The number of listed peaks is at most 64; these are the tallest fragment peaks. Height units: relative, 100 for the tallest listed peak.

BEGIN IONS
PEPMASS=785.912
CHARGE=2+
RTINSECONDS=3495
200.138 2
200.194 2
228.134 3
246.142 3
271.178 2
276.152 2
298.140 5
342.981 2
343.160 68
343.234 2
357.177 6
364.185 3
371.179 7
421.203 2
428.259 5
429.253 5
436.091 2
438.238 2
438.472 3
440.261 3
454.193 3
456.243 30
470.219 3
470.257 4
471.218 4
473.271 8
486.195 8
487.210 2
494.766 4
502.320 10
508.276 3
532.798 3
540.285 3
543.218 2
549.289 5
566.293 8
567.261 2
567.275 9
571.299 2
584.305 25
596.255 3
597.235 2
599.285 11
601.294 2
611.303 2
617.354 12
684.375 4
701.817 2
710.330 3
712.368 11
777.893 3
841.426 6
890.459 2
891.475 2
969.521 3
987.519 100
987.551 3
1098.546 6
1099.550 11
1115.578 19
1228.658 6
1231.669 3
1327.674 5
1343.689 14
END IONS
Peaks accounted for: 987.519 y10; 1115.578 y11 +Q; 1228.658 y12 +L; 1343.689 y13 +D; 228.134 b2 +[Carbamidomethyl]-GI; 343.160 b3 +D; 456.243 b4 +L; 584.305 b5 +Q; 1098.546 y11-NH3; 549.289 y11-H2O²⁺; 438.238 b4-H2O; 566.293 b5-H2O; 567.275 b5-NH3; 200.138 a2; 357.177 DLQ internal; 470.257 IDLQ internal
Plausible peptides:
  [Carbamidomethyl]-GIDLQTVKGTGPDGR | 0.25
Observed mass: 1569.809 Da

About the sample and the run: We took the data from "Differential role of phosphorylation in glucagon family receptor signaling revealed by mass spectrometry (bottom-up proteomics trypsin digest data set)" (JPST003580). Sampled organism(s): Homo sapiens. Conditions of this sample: strain: FreeStyle 293-F; material: cells; treatment: glucagon (1-29); dose: 1 µM; time: 10 min. Proteolytic enzyme: trypsin.